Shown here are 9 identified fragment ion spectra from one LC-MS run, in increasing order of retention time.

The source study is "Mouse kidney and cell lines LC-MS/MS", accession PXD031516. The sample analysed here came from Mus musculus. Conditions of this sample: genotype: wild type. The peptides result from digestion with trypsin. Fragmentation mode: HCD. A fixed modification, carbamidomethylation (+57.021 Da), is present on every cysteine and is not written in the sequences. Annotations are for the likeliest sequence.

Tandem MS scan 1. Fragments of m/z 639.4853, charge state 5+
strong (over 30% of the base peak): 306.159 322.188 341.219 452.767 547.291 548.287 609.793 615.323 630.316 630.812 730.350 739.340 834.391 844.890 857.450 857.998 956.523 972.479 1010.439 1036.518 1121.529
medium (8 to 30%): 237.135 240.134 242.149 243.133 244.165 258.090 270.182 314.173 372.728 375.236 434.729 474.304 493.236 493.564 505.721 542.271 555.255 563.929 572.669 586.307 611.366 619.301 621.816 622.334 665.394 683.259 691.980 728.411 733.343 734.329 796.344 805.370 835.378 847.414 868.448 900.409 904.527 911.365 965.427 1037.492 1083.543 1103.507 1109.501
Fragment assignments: y3 +LSR = 375.24; y4 +V = 474.30; y5 +H = 611.37; y7 +PC = 868.45; y7(2+) = 434.73; y10 +GSA = 1083.54; y10(2+) = 542.27; y13(2+) +PCH = 739.34; y13(3+) = 493.24; y15(2+) +PN = 844.89; y18(3+) +PCQ = 691.98; y13-H2O(2+) = 730.35; y16-NH3(2+) = 900.41
Best candidate: FGPTCADEKNPCQPNPCHGSAPCHVLSR
Chance of being right: 0.90
Probably co-isolated: RPYPTDLEMR, charge 2, m/z 639.32; its peaks: y2 = 306.16; y4 = 548.29; b5 = 615.32; b8 = 972.48; y9 = 1121.53

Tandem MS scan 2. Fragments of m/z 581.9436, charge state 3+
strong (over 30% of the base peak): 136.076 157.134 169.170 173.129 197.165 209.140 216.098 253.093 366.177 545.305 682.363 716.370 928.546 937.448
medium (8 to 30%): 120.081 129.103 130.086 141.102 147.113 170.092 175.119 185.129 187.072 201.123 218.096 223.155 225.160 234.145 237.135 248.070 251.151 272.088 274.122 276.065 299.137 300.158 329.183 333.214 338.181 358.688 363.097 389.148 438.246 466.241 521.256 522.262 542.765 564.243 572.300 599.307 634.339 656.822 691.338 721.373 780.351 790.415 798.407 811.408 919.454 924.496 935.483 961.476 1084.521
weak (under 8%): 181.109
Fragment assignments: y1 +R = 175.12; y5 = 545.31; y6 +H = 682.36; y7 +E = 811.41; y8 +L = 924.50; y9 +C = 1084.52; y9(2+) = 542.77; y10(2+) +I = 599.31; y11(2+) +D = 656.82; y13(2+) +SC = 780.35; b2 +LA = 185.13; a2 = 157.13; internal-SCD = 363.10; internal-CDI = 389.15
Best candidate: LASCDICLEHPSVSR
Chance of being right: 0.99

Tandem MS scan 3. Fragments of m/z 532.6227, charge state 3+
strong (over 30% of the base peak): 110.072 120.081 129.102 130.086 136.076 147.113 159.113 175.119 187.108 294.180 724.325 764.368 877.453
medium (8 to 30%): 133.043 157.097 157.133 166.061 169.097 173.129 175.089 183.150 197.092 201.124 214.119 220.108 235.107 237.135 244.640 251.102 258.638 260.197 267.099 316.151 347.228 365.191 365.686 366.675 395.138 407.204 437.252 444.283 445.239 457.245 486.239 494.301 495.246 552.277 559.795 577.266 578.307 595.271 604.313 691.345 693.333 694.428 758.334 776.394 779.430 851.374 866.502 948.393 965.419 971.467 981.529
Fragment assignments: y1 +K = 147.11; y2 +L = 260.20; y3 +S = 347.23; y4 +F = 494.30; y8 = 866.50; y9 +D = 981.53; y10(2+) +H = 559.80; b2 +VH = 237.14; b3 +Q = 365.19; b6(2+) +LHD = 365.69; b9(2+) +TAS = 495.25; y1-H2O = 129.10; y1-NH3 = 130.09; b7-H2O(2+) = 407.20; b9-H2O = 971.47; b9-H2O(2+) = 486.24; imm. H = 110.07; imm. F = 120.08
Best candidate: VHQLHDTASIFSLK
Chance of being right: 0.99
Probably co-isolated: VNCSFYFK, charge 2, m/z 532.75; its peaks: b2 = 214.12; y2 = 294.18; y3 = 457.25; y4 = 604.31; y5 = 691.35; y6 = 851.37; y7 = 965.42

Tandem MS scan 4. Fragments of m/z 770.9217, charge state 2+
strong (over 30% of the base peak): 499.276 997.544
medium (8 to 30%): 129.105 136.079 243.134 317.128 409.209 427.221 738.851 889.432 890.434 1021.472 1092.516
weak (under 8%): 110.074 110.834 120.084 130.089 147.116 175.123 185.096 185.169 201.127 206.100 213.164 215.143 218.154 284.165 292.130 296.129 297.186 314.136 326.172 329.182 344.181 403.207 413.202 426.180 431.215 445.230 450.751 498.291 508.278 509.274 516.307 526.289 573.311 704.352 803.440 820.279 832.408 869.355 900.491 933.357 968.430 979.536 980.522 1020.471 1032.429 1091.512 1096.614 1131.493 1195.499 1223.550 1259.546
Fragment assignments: y7 = 803.44; y8 +P = 900.49; y8(2+) = 450.75; y9 +P = 997.54; y9(2+) = 499.28; y10 +V = 1096.61; b2 +IE = 243.13; b3 +T = 344.18; b4 +T = 445.23; y9-H2O = 979.54; y9-NH3 = 980.52; b3-H2O = 326.17; b4-H2O = 427.22; b5-H2O = 526.29; internal-TIN = 329.18; internal-ETTV = 431.22
Best candidate: IETTVPPSTINVNR
Chance of being right: 0.90
Probably co-isolated: MGQMAMGGAMGINNR, charge 2, m/z 769.84; its peaks: b3 = 317.13; y3 = 403.21; y5 = 573.31; y6 = 704.35; y8 = 832.41; y9 = 889.43; y10 = 1020.47; y11 = 1091.51

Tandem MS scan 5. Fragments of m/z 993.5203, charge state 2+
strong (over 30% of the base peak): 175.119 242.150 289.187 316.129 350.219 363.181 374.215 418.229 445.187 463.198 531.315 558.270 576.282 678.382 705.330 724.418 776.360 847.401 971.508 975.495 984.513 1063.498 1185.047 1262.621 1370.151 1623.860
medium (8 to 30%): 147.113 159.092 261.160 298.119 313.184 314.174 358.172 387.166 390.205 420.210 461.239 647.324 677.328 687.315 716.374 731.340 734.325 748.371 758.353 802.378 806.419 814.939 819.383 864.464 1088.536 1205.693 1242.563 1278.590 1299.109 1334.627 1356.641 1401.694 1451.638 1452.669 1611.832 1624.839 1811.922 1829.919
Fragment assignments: y1 +R = 175.12; y3 +MG = 363.18; y12 = 1262.62; y15(2+) +PLR = 814.94; b5 = 358.17; b8 +PLR = 724.42; b13 = 1205.69; b17 = 1623.86; b19 +MG = 1811.92; y13-NH3 = 1401.69; y15-NH3 = 1611.83; y15-NH3(2+) = 806.42; prec-H2O(2+) = 984.51
Best candidate: AASGAPLRPATVLGTMEMGR
Chance of being right: 0.90

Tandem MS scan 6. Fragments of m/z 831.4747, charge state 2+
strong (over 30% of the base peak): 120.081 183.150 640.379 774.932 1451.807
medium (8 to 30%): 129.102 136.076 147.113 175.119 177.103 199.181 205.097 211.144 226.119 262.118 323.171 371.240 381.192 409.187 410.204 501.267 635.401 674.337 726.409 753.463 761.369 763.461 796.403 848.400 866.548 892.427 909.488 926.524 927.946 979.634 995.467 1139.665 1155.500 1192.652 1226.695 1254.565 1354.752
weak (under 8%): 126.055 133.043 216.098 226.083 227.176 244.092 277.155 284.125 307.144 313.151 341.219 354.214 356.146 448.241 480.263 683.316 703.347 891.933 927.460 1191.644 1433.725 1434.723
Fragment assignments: y1 +R = 175.12; y3 +PV = 371.24; y6 +PAT = 640.38; y7 +L = 753.46; y8 +L = 866.55; y9 +L = 979.63; y10 +C = 1139.67; y11 +S = 1226.70; y12 +Q = 1354.75; y13 +P = 1451.81; y13(2+) = 726.41; y14(2+) +P = 774.93; b2 +LP = 211.14; b6 = 683.32; b7 +L = 796.40; b8 +L = 909.49; y3-NH3 = 354.21; a2 = 183.15; internal-LL-CO = 199.18; internal-QS = 216.10; internal-PQ = 226.12; internal-LL = 227.18; internal-PQS = 313.15; internal-PPQ = 323.17; internal-PPQS = 410.20; imm. C(cam) = 133.04
Best candidate: LPPQSCLLLPATPVR
Chance of being right: 0.99
Probably co-isolated: GFGFVCFSSPEEATK, charge 2, m/z 831.88; its peaks: y1 = 147.11; b2 = 205.10; b3 = 262.12; b4 = 409.19; y4 = 448.24; y6 = 674.34; y7 = 761.37; y8 = 848.40; y9 = 995.47; y10 = 1155.50; y11 = 1254.57

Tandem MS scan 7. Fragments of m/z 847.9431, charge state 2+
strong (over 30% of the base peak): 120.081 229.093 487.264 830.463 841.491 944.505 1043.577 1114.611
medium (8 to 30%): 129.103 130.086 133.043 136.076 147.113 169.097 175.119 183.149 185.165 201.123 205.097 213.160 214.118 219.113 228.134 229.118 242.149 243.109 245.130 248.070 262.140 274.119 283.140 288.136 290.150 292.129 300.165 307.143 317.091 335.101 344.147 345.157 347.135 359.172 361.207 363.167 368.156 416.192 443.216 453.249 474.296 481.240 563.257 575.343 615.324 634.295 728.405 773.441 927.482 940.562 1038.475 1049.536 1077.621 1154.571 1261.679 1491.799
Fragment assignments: y1 +K = 147.11; y2 +D = 262.14; y3 +V = 361.21; y4 +L = 474.30; y5 +T = 575.34; y7 +PT = 773.44; y8 +G = 830.46; y9 +N = 944.51; y10 +V = 1043.58; y11 +A = 1114.61; y12 +F = 1261.68; b3 +AAF = 290.15; y1-H2O = 129.10; y1-NH3 = 130.09; y9-NH3 = 927.48; b5-H2O = 416.19; b6-H2O = 563.26; b7-H2O = 634.30; internal-FGS-H2O = 274.12; internal-FGS = 292.13; internal-AFGS = 363.17; imm. F = 120.08
Best candidate: AAFGSFAVNGPTTLVDK
Chance of being right: 0.99

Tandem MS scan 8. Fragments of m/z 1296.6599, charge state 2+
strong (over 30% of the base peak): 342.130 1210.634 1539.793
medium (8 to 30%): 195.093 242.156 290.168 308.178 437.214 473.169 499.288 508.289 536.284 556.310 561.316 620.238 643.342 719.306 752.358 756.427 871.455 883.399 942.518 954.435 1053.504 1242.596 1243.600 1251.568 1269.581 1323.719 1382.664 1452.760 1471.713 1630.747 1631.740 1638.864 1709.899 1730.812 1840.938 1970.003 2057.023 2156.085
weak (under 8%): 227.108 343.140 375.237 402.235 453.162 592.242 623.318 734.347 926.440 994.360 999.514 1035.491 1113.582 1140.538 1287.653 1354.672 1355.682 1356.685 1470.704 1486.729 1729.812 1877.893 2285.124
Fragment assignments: y3 +TVR = 375.24; y4 +W = 561.32; y8 = 942.52; y10 +GN = 1113.58; y11 +P = 1210.63; y12 +L = 1323.72; y13 +E = 1452.76; y14 +S = 1539.79; y15 +V = 1638.86; y16 +A = 1709.90; y17 +M = 1840.94; y19 +SE = 2057.02; y20 +V = 2156.09; y21 +E = 2285.12; b4 = 437.21; b5 +V = 536.28; b6 +S = 623.32; b7 +E = 752.36; b8 +M = 883.40; b9 +A = 954.44; b10 +V = 1053.50; b11 +S = 1140.54; b12 +E = 1269.58; b13 +L = 1382.66; b7-H2O = 734.35; b10-H2O = 1035.49; b12-H2O = 1251.57; b17-H2O = 1729.81; b17-NH3 = 1730.81; a5 = 508.29; a9 = 926.44; a13 = 1354.67; prec-H2O(2+) = 1287.65; a13 M+1 = 1355.68; a13 M+2 = 1356.69
Best candidate: HGLEVSEMAVSELPGNPNAVWTVR
Chance of being right: 0.90

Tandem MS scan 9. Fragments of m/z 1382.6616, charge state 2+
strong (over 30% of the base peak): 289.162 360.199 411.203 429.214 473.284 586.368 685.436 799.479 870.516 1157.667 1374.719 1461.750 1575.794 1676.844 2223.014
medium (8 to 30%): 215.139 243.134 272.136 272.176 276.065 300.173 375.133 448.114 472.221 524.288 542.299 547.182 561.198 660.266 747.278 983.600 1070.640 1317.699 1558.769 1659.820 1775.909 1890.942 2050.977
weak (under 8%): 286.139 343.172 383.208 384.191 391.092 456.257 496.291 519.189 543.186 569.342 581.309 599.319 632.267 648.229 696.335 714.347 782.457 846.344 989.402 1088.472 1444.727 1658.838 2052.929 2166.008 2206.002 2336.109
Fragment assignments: y2 +NR = 289.16; y3 +A = 360.20; y4 +L = 473.28; y5 +L = 586.37; y6 +V = 685.44; y7 +N = 799.48; y8 +A = 870.52; y9 +L = 983.60; y10 +S = 1070.64; y11 +S = 1157.67; y12 +C = 1317.70; y13 +G = 1374.72; y14 +S = 1461.75; y15 +N = 1575.79; y16 +T = 1676.84; y17 +V = 1775.91; y18 +D = 1890.94; y19 +C = 2050.98; y20 +D = 2166.01; y21 +G = 2223.01; y22 +L = 2336.11; b2 +EL = 243.13; b3 +W = 429.21; b4 +L = 542.30; b5 +G = 599.32; b6 +D = 714.35; b8 +CD = 989.40; b9 +V = 1088.47; y2-NH3 = 272.14; y3-NH3 = 343.17; y4-NH3 = 456.26; y5-NH3 = 569.34; y7-NH3 = 782.46; y14-NH3 = 1444.73; y15-NH3 = 1558.77; y16-H2O = 1658.84; y16-NH3 = 1659.82; y21-NH3 = 2206.00; b3-H2O = 411.20; b4-H2O = 524.29; b5-H2O = 581.31; b6-H2O = 696.34; a2 = 215.14; internal-LW-CO = 272.18; internal-DC = 276.07; internal-LGD = 286.14; internal-LW = 300.17; internal-CDV = 375.13; internal-DCD = 391.09; internal-GDCD = 448.11; internal-WLGD = 472.22
Best candidate: ELWLGDCDVTNSGCSSLANVLLANR
Chance of being right: 0.99